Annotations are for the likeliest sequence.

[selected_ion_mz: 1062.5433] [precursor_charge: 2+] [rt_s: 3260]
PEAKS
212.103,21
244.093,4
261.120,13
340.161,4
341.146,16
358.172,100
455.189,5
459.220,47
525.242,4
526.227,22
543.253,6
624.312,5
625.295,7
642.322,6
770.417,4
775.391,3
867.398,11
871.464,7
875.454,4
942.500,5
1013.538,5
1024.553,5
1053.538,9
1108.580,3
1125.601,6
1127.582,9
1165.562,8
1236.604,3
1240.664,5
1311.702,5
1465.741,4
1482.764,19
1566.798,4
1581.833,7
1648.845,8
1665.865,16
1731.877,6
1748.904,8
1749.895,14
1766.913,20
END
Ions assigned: 261.120 is y_2 +NQ, 459.220 is y_4 +TP, 871.464 is y_8, 942.500 is y_9 +A, 1013.538 is y_10 +A, 1127.582 is y_11 +N, 1240.664 is y_12 +L, 1311.702 is y_13 +A, 1482.764 is y_15 +GN, 1581.833 is y_16 +V, 358.172 is b_3 +QTQ, 543.253 is b_5 +NA, 642.322 is b_6 +V, 1566.798 is b_16, 1665.865 is b_17 +V, 1766.913 is b_18 +T, 244.093 is y_2-NH3, 1465.741 is y_15-NH3, 212.103 is b_2-H2O, 340.161 is b_3-H2O, 341.146 is b_3-NH3, 455.189 is b_4-NH3, 525.242 is b_5-H2O, 526.227 is b_5-NH3, 624.312 is b_6-H2O, 625.295 is b_6-NH3, 867.398 is b_9-NH3, 1165.562 is b_12-NH3, 1236.604 is b_13-NH3, 775.391 is b_16-NH3++, 1648.845 is b_17-NH3, 1748.904 is b_18-H2O, 1749.895 is b_18-NH3, 875.454 is b_18-NH3++, 1053.538 is p-H2O++
Interpretation: QTQNAVGNALNAAKNAVTPNQ 99%
PTMs: none
Source protein: Uncharacterized protein (LOC112290713, A9S6V7)
Species: Physcomitrium patens
Precursor neutral mass: 2123.072 Da
Stretches of unproven order: Q1-Q3, N4-A5, G7-N8, K14-A16, N20-Q21

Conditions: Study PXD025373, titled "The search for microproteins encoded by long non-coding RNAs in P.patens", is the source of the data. organism=Physcomitrium patens. Was there a digestion step? No, the peptides were measured without protease treatment. Mass spectrometer Q Exactive HF, fragmentation HCD.